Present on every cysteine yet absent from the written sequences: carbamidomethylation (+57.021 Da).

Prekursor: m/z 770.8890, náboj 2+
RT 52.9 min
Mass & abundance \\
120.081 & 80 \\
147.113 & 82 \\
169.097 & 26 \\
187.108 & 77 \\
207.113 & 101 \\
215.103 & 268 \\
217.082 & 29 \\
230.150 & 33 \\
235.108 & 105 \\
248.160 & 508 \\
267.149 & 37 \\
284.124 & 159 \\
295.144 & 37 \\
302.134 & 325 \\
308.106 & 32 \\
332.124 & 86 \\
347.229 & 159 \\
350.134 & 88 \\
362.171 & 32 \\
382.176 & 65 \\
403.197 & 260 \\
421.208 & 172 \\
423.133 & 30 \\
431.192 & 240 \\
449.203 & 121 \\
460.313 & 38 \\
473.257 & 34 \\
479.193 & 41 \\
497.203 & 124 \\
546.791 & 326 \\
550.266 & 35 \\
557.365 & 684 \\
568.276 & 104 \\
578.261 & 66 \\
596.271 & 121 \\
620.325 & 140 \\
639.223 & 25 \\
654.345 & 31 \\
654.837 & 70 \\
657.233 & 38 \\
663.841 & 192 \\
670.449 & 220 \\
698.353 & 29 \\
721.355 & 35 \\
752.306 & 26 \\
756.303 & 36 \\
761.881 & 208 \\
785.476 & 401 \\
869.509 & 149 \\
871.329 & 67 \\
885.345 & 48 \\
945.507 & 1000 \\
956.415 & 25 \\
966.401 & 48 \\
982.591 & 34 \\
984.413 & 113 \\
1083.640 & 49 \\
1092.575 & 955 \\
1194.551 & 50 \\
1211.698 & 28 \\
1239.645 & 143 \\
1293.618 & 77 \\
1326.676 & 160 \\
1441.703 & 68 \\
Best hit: VDSFFCDLPLVTK
Confidence: 99%
Calculated mass: 1539.7643 Da; Bonds covered: 12 of 12; Residues whose order the peaks leave open: none
Assigned peaks: 147.113: y1 | 248.160: y2 | 347.229: y3 | 460.313: y4 | 557.365: y5 | 670.449: y6 | 785.476: y7 | 945.507: y8 | 473.257: y8^2+ | 1092.575: y9 | 546.791: y9^2+ | 1239.645: y10 | 620.325: y10^2+ | 1326.676: y11 | 663.841: y11^2+ | 1441.703: y12 | 721.355: y12^2+ | 215.103: b2 | 302.134: b3 | 449.203: b4 | 596.271: b5 | 756.303: b6 | 871.329: b7 | 984.413: b8 | 1194.551: b10 | 1293.618: b11 | 230.150: y2-H2O | 654.837: y11-H2O^2+ | 284.124: b3-H2O | 431.192: b4-H2O | 578.261: b5-H2O | 966.401: b8-H2O | 187.108: a2 | 421.208: a4 | 568.276: a5 | 956.415: a8 | 761.881: prec-H2O^2+ | 207.113: SF-CO internal | 235.108: SF internal | 267.149: FF-CO internal | 295.144: FF internal | 308.106: FC internal | 332.124: DSF-H2O internal | 350.134: DSF internal | 382.176: SFF internal | 423.133: FCD internal | 497.203: DSFF internal | 120.081: immonium F

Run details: The sample: run type: standard. Fragmentation by HCD. Origin: chemical peptide synthesis.